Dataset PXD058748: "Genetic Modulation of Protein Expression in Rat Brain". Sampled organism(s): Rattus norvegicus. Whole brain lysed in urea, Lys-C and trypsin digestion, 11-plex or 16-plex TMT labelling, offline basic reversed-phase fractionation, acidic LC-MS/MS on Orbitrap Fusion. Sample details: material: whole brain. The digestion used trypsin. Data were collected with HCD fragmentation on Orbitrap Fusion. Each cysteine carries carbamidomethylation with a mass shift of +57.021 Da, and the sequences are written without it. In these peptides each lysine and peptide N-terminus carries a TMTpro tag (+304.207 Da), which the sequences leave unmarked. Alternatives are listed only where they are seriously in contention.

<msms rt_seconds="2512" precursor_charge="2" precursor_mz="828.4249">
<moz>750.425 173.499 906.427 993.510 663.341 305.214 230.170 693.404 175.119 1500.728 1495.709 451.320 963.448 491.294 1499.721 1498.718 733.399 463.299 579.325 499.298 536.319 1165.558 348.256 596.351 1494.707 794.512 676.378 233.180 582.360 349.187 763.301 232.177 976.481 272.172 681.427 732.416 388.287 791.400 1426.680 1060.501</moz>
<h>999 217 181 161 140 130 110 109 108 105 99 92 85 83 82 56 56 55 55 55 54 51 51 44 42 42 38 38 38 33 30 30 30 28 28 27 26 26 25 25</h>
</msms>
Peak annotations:
m/z 175.119: y1
m/z 499.298: y5
m/z 596.351: y6
m/z 693.404: y7
m/z 750.425: y8
m/z 993.510: y10
m/z 1165.558: y12
m/z 491.294: b1
m/z 663.341: b3
m/z 791.400: b4
m/z 906.427: b5
m/z 963.448: b6
m/z 1060.501: b7
m/z 579.325: y6-NH3
m/z 676.378: y7-NH3
m/z 733.399: y8-NH3
m/z 976.481: y10-NH3
m/z 463.299: a1
m/z 349.187: internal GPPP
m/z 305.214: cleaved tag
Peptide matches:
1) WGDQDGPPPGLGR [firm, 99%]
Mods: only the fixed ones
Chemical formula: C67[13C]7H111N19[15N]2O22
Intensity explained: 67%
Backbone bonds with an ion: 8 of 12
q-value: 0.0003
Protein match: E3 ubiquitin-protein ligase HERC2 (Herc2, A0A0G2JUC9)
Location: 1882-1894